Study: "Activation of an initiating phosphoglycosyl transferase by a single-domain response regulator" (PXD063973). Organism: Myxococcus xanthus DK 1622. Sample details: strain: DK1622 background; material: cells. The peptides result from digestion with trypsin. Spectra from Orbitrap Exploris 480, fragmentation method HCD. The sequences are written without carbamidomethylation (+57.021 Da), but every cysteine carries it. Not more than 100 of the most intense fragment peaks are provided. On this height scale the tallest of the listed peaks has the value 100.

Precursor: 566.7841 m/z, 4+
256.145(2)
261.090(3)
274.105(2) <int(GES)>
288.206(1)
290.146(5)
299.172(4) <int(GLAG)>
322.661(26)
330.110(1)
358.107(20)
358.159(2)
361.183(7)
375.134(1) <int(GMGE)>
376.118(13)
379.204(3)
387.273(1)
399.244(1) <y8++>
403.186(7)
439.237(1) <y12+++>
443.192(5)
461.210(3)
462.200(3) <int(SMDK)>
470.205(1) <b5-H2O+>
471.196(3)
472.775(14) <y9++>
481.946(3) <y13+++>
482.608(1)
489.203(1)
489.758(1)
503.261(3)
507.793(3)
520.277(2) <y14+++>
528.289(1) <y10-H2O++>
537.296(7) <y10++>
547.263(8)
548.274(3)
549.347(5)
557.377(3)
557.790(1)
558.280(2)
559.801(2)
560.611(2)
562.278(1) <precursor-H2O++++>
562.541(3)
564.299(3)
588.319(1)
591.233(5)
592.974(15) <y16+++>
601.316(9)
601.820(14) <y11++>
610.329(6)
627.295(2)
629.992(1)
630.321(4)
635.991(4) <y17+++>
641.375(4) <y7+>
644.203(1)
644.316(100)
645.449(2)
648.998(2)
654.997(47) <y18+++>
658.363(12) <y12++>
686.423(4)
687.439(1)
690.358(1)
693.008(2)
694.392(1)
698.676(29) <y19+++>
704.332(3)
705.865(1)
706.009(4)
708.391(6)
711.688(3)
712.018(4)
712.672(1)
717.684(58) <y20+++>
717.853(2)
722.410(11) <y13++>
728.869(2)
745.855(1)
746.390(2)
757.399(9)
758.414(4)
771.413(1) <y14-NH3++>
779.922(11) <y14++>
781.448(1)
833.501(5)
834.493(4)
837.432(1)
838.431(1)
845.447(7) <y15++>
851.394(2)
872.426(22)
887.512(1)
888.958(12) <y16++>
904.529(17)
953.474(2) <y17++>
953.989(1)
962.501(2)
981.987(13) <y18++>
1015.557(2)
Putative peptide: LGMGESMDKLEEFRPAGLAGR (99%)
Modified residues: none; Precursor mass error: -0.7 ppm; Explained intensity: 42%; Cleavages seen: 14 of 20; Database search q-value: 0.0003; Source protein: Signal recognition particle protein (ffh, Q1D2W0); Protein's organism: Myxococcus xanthus; Measured neutral mass: 2263.107 Da; Peptide ends: one end was not made by the enzyme; Order taken from the database: P15-R21